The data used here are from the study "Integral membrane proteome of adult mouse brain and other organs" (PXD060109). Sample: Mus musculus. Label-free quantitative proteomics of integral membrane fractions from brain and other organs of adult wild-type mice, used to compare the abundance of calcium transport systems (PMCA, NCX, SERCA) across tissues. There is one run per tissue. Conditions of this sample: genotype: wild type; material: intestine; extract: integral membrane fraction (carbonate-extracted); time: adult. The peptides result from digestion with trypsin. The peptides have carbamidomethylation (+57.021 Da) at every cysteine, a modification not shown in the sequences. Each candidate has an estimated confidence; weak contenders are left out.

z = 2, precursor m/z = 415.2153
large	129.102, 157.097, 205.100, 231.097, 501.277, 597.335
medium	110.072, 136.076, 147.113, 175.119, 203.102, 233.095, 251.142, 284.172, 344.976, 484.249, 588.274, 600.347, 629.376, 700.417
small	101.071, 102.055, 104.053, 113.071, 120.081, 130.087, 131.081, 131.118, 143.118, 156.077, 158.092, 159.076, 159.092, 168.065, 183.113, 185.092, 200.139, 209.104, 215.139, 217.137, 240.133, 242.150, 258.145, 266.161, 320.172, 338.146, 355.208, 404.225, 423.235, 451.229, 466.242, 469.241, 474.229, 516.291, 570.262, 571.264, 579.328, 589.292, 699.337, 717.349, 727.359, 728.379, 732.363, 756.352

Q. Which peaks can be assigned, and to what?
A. 147.113 is y1; 284.172 is y2; 355.208 is y3; 484.249 is y4; 597.335 is y5; 728.379 is y6; 233.095 is b2; 129.102 is y1-18; 130.087 is y1-17; 266.161 is y2-18; 466.242 is y4-18; 579.328 is y5-18; 205.100 is a2; 338.146 is int(EAH); 451.229 is int(LEAH); 102.055 is imm(E); 104.053 is imm(M); 110.072 is imm(H)

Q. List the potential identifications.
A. TMLEAHK, probability 0.99

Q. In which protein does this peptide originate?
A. Mitochondrial calcium uniporter regulator 1 (Mcur1, Q9CXD6), residues 308 to 314.